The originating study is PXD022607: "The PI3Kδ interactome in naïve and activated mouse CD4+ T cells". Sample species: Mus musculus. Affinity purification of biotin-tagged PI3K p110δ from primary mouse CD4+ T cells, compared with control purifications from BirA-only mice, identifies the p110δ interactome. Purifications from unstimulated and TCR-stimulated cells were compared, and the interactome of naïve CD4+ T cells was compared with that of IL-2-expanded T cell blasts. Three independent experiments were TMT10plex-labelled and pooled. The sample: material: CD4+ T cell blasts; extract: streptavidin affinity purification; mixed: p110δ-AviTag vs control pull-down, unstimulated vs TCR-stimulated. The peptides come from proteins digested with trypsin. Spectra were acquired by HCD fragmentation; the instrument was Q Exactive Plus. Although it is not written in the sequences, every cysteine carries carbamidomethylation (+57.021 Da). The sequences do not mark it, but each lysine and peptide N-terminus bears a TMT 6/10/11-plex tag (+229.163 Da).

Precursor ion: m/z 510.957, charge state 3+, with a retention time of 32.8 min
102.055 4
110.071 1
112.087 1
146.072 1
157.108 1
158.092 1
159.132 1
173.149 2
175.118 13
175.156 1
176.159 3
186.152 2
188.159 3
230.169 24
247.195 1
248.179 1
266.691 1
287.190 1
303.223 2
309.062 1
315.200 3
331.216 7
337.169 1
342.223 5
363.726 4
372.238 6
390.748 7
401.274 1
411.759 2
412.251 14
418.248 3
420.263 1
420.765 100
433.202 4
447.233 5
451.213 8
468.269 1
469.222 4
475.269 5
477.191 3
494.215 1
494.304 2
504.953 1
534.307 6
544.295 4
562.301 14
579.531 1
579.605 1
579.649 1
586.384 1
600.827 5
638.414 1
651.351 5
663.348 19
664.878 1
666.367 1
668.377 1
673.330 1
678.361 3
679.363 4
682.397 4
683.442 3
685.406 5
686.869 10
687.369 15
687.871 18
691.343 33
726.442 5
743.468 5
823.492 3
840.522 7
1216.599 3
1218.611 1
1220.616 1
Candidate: TSGSEPPNKR [confident, 99%]
Mods: only the fixed ones; Share of listed intensity explained: 66%; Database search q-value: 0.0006; Organism: Mus musculus; Observed mass: 1529.849 Da; Residues the ladder does not order: P7-N8
Peak identities:
y1 175.118
y2^2 266.691
y4 743.468
y4^2 372.238
y5 840.522
y5^2 420.765
y9^2 600.827
b1 331.216
b2 418.248
b3 475.269
b4 562.301
b5 691.343
y1-18 157.108
y1-17 158.092
y3-17^2 315.200
y4-17 726.442
y4-17^2 363.726
y5-17 823.492
y5-17^2 412.251
b4-18 544.295
b5-18 673.330
a1 303.223
a4 534.307
a5 663.348
precursor-18^3 504.953
immonium E 102.055
immonium R-17 112.087
cleaved tag 230.169